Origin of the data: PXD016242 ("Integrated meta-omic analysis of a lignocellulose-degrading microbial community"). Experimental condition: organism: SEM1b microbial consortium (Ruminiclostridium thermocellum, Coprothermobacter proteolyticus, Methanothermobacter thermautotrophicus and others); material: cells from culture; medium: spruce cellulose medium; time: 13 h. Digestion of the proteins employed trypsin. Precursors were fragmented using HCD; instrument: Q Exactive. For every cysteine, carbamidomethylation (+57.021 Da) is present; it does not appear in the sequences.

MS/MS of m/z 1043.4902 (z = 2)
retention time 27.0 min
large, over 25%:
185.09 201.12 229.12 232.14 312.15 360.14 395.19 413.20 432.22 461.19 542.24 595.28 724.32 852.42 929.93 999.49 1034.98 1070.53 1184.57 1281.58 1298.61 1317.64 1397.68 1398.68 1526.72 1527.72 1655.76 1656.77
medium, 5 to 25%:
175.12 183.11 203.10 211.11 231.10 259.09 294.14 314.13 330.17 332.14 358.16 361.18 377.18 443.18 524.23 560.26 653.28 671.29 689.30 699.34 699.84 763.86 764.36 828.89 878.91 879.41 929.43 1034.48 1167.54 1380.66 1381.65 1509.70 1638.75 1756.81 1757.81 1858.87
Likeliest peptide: EVTTEEVNNAFKEYAEGR (near certain)
Molecular formula: C89H136N24O34
Calculated mass: 2084.9651 Da
Precursor error: +0.4 ppm
Intensity explained: 90%
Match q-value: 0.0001
Measured neutral mass: 2084.966 Da
Stretches of unproven order: E1-V2
Peak identities:
175.12,y1 +R
232.14,y2 +G
361.18,y3 +E
432.22,y4 +A
595.28,y5 +Y
724.32,y6 +E
852.42,y7 +K
999.49,y8 +F
1070.53,y9 +A
1184.57,y10 +N
1298.61,y11 +N
1397.68,y12 +V
699.34,y12++
1526.72,y13 +E
763.86,y13++
1655.76,y14 +E
1756.81,y15 +T
878.91,y15++
929.43,y16++ +T
229.12,b2 +EV
330.17,b3 +T
560.26,b5 +TE
689.30,b6 +E
1167.54,y10-NH3
1281.58,y11-NH3
1380.66,y12-NH3
1509.70,y13-NH3
1638.75,y14-NH3
211.11,b2-H2O
312.15,b3-H2O
413.20,b4-H2O
542.24,b5-H2O
671.29,b6-H2O
201.12,a2
1034.48,prec-H2O++
1034.98,prec-NH3++
185.09,internal-TT-H2O
203.10,internal-TT
231.10,internal-TE
259.09,internal-EE
314.13,internal-TTE-H2O
332.14,internal-TTE
358.16,internal-EEV
360.14,internal-TEE
461.19,internal-TTEE
699.84,y12++ isotope
764.36,y13++ isotope
879.41,y15++ isotope
929.93,y16++ isotope
1381.65,y12-NH3 isotope
1398.68,y12 isotope
1527.72,y13 isotope
1656.77,y14 isotope
1757.81,y15 isotope